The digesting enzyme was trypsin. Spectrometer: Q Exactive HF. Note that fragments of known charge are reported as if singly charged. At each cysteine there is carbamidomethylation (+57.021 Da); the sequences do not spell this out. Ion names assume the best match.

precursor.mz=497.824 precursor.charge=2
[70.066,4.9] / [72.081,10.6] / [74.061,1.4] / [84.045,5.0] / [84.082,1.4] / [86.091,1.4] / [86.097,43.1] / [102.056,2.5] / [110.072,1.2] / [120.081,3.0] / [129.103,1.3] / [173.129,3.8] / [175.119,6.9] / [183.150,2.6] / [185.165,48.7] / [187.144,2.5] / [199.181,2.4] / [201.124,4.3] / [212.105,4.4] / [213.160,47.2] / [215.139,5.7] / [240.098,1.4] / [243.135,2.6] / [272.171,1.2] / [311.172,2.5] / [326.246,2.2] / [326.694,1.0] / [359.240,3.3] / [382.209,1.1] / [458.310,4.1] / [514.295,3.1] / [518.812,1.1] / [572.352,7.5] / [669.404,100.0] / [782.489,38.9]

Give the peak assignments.
175.119 is y1 +R; 359.240 is y3 +AL; 458.310 is y4 +V; 572.352 is y5 +N; 669.404 is y6 +P; 782.489 is y7 +L; 213.160 is b2 +VI; 326.246 is b3 +L; 326.694 is y6-NH3²⁺; 185.165 is a2; 212.105 is PN internal; 311.172 is PNV internal; 382.209 is PNVA internal; 70.066 is immonium P; 72.081 is immonium V; 86.097 is immonium L/I

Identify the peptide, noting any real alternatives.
{"VILPNVALR": "99%"}

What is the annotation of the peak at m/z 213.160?
The ion b2 gives the peak at m/z 213.160; it corresponds to the first 2 residues (VI), charge 1+.